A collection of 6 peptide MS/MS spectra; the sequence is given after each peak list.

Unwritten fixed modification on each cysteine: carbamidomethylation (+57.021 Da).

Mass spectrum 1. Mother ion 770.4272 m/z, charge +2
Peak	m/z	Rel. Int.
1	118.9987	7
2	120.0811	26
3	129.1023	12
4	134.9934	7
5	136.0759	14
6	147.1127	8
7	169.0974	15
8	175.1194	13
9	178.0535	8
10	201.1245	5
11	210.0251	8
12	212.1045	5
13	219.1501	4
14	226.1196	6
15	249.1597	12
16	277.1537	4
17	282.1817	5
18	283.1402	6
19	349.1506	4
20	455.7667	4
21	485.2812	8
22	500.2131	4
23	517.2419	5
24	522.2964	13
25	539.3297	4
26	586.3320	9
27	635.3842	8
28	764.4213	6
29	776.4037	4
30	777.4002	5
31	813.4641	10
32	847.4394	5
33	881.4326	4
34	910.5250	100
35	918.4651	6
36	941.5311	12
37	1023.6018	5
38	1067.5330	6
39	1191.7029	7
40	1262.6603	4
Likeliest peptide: FSNPAIPPVIDLEK
Confidence: fairly confident
Molecular formula: C72H114N16O21
Mass error: +3.5 ppm
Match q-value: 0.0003
Protein's organism: Saccharomyces cerevisiae
Peak annotations: imm(F) (120.0811), y1-H2O (129.1023), y1 (147.1127), internal PA (169.0974), internal NP (212.1045), internal PAI (282.1817), internal NPA (283.1402), b3 (349.1506), y8^2 (455.7667), b5-NH3 (500.2131), b5 (517.2419), internal PPVID (522.2964), y7 (813.4641), y8 (910.5250), y9 (1023.6018), y11 (1191.7029)

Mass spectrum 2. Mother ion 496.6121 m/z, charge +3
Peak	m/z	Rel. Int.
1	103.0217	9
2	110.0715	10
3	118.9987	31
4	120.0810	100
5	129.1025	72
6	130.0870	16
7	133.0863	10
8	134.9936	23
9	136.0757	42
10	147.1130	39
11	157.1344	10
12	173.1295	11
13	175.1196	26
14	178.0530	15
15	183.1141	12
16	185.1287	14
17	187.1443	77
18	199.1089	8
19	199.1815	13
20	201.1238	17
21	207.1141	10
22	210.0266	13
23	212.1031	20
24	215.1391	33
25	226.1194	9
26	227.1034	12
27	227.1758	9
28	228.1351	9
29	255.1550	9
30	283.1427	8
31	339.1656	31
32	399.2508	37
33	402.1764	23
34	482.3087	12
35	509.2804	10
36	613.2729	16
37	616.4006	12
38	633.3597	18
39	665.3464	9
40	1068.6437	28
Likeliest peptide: QGSFPNLQDLLKK
Confidence: fairly confident
Molecular formula: C67H110N18O20
Mass error: +0.1 ppm
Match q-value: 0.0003
Protein's organism: Saccharomyces cerevisiae
Peak annotations: imm(F) (120.0810), y1-H2O (129.1025), y1-NH3 (130.0870), y1 (147.1130), b4-H2O (402.1764), b6-H2O (613.2729), y5 (616.4006), y9 (1068.6437)

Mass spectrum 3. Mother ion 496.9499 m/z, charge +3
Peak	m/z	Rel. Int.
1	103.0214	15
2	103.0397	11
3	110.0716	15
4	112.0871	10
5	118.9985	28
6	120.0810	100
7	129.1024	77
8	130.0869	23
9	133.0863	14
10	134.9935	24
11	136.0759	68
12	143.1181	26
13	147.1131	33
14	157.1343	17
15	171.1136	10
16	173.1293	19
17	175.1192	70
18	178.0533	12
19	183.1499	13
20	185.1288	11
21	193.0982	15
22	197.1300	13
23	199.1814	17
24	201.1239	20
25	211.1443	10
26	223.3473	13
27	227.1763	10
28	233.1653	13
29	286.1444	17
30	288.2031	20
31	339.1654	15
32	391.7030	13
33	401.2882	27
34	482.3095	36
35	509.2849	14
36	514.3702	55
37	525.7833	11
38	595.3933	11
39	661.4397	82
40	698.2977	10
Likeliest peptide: QSKPNCLFLLLR
Confidence: fairly confident
Molecular formula: C67H113N19O17S
Mass error: -0.3 ppm
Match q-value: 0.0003
Protein's organism: Saccharomyces cerevisiae
Peak annotations: imm(R-NH3) (112.0871), imm(F) (120.0810), y1 (175.1192), y2 (288.2031), y3 (401.2882), y4 (514.3702), y5 (661.4397), b6-NH3 (698.2977)

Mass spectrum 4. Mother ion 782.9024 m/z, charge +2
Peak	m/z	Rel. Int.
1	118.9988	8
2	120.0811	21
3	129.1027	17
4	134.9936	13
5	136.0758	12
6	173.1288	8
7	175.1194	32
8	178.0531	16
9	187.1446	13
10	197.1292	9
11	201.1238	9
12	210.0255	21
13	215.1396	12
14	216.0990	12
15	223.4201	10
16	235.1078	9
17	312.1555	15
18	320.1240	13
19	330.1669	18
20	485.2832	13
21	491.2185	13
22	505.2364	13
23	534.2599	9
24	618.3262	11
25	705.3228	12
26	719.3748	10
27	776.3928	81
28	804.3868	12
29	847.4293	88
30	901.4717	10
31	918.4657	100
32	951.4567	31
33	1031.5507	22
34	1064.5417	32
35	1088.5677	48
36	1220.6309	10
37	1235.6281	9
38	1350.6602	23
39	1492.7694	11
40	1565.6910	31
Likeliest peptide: LTDFGLAAGTISNER
Confidence: confident
Molecular formula: C67H109N19O24
Mass error: +0.6 ppm
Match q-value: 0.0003
Protein's organism: Saccharomyces cerevisiae
Peak annotations: imm(F) (120.0811), internal IS-CO (173.1288), y1 (175.1194), a2 (187.1446), b2-H2O (197.1292), internal IS (201.1238), b2 (215.1396), b3-H2O (312.1555), internal DFG (320.1240), b3 (330.1669), y4 (505.2364), b5 (534.2599), y5 (618.3262), y6 (719.3748), y7 (776.3928), y8 (847.4293), y9 (918.4657), y10 (1031.5507), y11 (1088.5677), y12 (1235.6281), y13 (1350.6602)

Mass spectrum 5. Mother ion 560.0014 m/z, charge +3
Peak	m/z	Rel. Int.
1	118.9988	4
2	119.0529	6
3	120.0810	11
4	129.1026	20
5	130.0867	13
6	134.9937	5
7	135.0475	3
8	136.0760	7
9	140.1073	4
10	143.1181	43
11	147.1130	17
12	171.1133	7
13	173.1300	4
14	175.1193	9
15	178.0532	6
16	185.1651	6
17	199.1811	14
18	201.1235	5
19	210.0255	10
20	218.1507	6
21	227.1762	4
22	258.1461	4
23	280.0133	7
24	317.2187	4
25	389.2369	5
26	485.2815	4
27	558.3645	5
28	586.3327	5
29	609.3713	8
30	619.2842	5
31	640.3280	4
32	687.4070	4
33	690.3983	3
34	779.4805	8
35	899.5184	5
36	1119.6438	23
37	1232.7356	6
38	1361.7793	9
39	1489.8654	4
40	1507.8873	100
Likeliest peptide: GIPIRIELGPKDIEK
Confidence: fairly confident
Molecular formula: C76H132N20O22
Mass error: -0.1 ppm
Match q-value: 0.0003
Protein's organism: Saccharomyces cerevisiae
Peak annotations: y1-H2O (129.1026), y1-NH3 (130.0867), a2 (143.1181), y1 (147.1130), b2 (171.1133), y2-H2O (258.1461), y3 (389.2369), internal PIRIE (609.3713), b7 (779.4805), y8 (899.5184), y13-H2O (1489.8654), y13 (1507.8873)

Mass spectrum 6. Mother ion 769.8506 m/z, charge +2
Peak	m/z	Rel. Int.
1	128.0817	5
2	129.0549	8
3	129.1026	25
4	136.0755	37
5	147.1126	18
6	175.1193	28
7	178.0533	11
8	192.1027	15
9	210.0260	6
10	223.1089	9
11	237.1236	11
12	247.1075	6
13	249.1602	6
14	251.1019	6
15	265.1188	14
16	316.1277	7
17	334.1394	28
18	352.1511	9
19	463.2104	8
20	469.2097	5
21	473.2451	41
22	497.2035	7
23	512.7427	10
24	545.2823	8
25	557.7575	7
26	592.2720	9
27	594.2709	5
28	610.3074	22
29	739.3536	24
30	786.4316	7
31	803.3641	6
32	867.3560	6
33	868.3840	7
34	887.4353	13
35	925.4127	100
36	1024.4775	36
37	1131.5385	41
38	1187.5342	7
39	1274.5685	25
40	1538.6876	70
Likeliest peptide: YTSYVGEEHPNSR
Confidence: confident
Molecular formula: C66H95N19O24
Mass error: +4.5 ppm
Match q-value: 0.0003
Protein's organism: Saccharomyces cerevisiae
Peak annotations: imm(Y) (136.0755), y1 (175.1193), internal SY-CO (223.1089), a2 (237.1236), b2-H2O (247.1075), internal SY (251.1019), b2 (265.1188), b3-H2O (334.1394), b3 (352.1511), y8^2 (463.2104), y4 (473.2451), b4-H2O (497.2035), y9^2 (512.7427), y10^2 (594.2709), y5 (610.3074), y6 (739.3536), y7 (868.3840), y8 (925.4127), y9 (1024.4775), y10 (1187.5342), y11 (1274.5685), precursor (1538.6876)

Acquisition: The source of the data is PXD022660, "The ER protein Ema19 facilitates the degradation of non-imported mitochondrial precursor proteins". Organisms in this study: Chlamydomonas reinhardtii and Saccharomyces cerevisiae. The study asks how the ER membrane protein Ema19 affects the fate of mitochondrial precursor proteins that fail to be imported in yeast. Proteins were proteolysed with trypsin. Acquisition was done on Q Exactive HF. The peak lists were processed by MaxQuant, which moves fragments of known charge to their 1+ m/z.